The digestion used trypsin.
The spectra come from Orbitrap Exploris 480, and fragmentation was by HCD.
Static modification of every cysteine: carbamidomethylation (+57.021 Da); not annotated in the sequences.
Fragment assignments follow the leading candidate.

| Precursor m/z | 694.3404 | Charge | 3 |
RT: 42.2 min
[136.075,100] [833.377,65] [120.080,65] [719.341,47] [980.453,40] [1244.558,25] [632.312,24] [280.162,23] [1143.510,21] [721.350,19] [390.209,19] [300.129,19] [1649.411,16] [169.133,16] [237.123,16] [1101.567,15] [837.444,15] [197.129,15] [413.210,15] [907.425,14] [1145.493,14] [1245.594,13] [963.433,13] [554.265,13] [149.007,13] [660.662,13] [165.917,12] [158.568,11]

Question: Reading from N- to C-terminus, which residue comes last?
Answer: Arginine (R)

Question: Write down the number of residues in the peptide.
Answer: Number of residues: 19.

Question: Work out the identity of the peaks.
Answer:
390.209,y3
632.312,y5
719.341,y6
833.377,y7
980.453,y8
1143.510,y9
1244.558,y10
300.129,b4
413.210,b5
837.444,b9
1101.567,b11
963.433,y8-NH3
721.350,b8-NH3
169.133,internal-PV-CO
197.129,internal-PV
120.080,imm(F)
136.075,imm(Y)

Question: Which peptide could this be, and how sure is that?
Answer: GGGQLVEPVTYFNSNQNTR
Posterior probability: 0.99

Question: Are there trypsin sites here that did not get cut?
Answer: No missed sites.

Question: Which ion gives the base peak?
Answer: m/z 136.075, ion imm(Y), the immonium ion of tyrosine.

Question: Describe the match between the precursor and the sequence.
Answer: Calculation gives m/z 694.3397, hence an error of +1.0 ppm.